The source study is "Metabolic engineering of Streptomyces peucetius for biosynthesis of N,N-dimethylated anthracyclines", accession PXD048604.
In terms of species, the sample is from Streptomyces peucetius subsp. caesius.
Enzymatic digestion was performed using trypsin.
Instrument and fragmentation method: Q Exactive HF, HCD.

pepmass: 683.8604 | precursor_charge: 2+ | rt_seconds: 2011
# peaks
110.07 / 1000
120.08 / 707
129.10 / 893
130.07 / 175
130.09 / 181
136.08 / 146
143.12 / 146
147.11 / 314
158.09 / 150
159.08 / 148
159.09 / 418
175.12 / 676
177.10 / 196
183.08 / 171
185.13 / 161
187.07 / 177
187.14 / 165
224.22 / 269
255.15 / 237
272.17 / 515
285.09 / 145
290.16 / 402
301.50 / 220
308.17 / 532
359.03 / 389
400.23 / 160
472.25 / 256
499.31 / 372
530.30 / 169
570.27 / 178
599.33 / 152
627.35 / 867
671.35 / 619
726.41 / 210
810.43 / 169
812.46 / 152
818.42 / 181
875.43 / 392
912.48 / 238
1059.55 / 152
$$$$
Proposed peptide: GIHFADVPPSQAK
Reliability: 0.99
Modified residues: none
Theoretical neutral mass: 1365.7041 Da
Precursor error: +1.6 ppm
Matched intensity: 45%
Bond coverage: 6 of 12
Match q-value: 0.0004
Protein's organism: Streptomyces peucetius
Precursor neutral mass: 1365.706 Da
Matched peaks: 110.07: imm. H, 120.08: imm. F, 129.10: y1-H2O, 130.09: y1-NH3, 143.12: a2, 147.11: y1, 290.16: b3-H2O, 308.17: b3, 530.30: y5, 627.35: y6, 726.41: y7, 912.48: y9, 1059.55: y10